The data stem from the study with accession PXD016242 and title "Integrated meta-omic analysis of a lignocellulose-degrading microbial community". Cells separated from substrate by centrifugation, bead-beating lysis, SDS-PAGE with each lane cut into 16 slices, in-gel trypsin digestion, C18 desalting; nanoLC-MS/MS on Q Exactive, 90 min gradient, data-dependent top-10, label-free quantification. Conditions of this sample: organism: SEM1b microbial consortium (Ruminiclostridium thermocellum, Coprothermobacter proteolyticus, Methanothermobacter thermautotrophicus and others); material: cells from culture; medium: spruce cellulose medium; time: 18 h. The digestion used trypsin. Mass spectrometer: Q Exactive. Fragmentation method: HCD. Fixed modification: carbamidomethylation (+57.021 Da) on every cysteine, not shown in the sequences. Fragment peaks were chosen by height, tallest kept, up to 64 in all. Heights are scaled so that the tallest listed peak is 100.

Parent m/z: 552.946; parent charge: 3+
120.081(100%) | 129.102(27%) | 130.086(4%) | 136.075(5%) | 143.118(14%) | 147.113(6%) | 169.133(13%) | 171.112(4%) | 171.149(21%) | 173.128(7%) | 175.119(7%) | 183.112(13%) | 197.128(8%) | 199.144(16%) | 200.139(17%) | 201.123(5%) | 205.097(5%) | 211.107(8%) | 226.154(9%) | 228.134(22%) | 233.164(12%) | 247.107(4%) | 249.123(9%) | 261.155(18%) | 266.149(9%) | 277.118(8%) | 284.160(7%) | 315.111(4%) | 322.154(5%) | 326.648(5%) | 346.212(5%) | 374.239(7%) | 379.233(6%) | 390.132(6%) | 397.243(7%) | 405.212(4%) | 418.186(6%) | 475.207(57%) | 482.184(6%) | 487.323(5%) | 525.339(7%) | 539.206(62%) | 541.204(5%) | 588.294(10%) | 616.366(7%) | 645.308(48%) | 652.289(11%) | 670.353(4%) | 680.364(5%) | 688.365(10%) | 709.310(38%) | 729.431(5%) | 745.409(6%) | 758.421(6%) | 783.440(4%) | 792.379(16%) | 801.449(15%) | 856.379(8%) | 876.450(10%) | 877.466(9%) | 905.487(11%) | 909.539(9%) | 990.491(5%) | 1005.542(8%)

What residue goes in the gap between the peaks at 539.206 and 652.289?
Peak-to-peak difference 113.083; matches leucine or isoleucine (L/I), residue mass 113.084.

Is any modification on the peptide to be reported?
Yep: oxidation on M13.

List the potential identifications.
{"FEKPVSLFGIGCM[+15.9949]R": 0.99}

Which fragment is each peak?
y1 = 175.119 | y2 = 322.154 | y3 = 482.184 | y4 = 539.206 | y5 = 652.289 | y5^2 = 326.648 | y6 = 709.310 | y7 = 856.379 | b2 = 277.118 | b3 = 405.212 | b6 = 688.365 | b7 = 801.449 | b9 = 1005.542 | y3-CH4SO = 418.186 | y4-CH4SO = 475.207 | y5-CH4SO = 588.294 | y6-CH4SO = 645.308 | y7-CH4SO = 792.379 | b6-H2O = 670.353 | b7-H2O = 783.440 | a2 = 249.123 | internal GIG = 228.134 | internal PVS-H2O = 266.149 | internal PVS = 284.160 | internal PVSL = 397.243 | immonium F = 120.081

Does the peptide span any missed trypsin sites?
No, none.

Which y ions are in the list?
y1, y2, y3, y4, y5, y6 and y7.

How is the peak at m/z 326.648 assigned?
For m/z 326.648, the assignment is y5^2: the last 5 residues (IGCMR), charge 2+.